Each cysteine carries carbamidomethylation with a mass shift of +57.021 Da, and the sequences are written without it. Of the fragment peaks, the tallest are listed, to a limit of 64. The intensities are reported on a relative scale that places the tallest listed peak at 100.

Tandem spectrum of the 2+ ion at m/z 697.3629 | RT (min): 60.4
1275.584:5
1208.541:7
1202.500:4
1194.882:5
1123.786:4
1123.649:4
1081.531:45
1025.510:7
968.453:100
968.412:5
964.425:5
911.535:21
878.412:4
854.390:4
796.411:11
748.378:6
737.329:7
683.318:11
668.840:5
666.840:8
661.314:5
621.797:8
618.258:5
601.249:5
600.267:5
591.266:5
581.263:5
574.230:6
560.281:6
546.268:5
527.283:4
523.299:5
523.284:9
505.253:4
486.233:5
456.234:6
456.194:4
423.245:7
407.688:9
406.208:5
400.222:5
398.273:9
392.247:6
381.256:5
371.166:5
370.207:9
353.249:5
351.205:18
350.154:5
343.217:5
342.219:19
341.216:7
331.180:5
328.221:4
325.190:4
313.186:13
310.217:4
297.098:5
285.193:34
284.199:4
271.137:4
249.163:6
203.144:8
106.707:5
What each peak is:
m/z 351.205: y3
m/z 523.284: y5
m/z 683.318: y6
m/z 796.411: y7
m/z 968.453: y9
m/z 1081.531: y10
m/z 313.186: b4
m/z 1025.510: b11-H2O
m/z 285.193: a4
m/z 284.199: int. GLI
m/z 341.216: int. GLIG
Suggested sequence: AAGLIGDLCTAFGK
Match confidence: high
Elemental formula: C61H100N16O19S
Calculated monoisotopic mass: 1392.7071 Da
Precursor error: +2.9 ppm
Bond coverage: 6 of 13
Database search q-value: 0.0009
Organism: Homo sapiens
Measured neutral mass: 1392.711 Da
Peptide ends: one end was not made by the enzyme

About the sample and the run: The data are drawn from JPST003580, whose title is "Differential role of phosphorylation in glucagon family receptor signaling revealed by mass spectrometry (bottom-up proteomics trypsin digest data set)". The sample analysed here came from Homo sapiens. The sample: strain: FreeStyle 293-F; material: cells; treatment: vehicle (DMSO); time: 10 min. The peptides result from digestion with trypsin.